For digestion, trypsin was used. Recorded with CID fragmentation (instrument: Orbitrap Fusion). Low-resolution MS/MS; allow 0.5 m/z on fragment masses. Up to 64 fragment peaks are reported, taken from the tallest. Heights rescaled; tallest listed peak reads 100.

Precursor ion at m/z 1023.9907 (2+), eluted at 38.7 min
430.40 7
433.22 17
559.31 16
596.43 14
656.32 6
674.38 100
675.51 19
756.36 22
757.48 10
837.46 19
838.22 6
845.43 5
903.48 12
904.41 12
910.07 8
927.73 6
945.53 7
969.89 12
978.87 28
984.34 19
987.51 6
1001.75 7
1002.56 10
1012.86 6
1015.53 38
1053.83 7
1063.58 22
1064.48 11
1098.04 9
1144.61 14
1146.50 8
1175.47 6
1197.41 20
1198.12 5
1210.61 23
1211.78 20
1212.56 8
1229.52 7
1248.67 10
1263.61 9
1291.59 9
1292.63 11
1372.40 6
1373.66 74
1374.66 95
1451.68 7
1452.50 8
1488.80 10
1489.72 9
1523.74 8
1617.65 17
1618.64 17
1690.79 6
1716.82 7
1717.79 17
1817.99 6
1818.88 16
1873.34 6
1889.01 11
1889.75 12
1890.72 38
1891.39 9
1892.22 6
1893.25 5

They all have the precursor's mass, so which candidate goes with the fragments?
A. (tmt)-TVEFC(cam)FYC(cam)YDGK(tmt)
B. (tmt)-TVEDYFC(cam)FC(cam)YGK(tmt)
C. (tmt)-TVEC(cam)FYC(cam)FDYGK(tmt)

B

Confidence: near certain
Fragment ions: 433.22 y2; 596.43 y3; 756.36 y4; 903.48 y5; 1063.58 y6; 1210.61 y7; 1373.66 y8; 1488.80 y9; 1617.65 y10; 1716.82 y11; 430.40 b2; 559.31 b3; 674.38 b4; 837.46 b5; 984.34 b6; 1144.61 b7; 1291.59 b8; 1451.68 b9; 656.32 b4-H2O; 1263.61 a8; 675.51 b4 13C; 757.48 y4 13C; 1064.48 y6 13C; 1211.78 y7 13C; 1452.50 b9 13C; 1489.72 y9 13C; 1618.64 y10 13C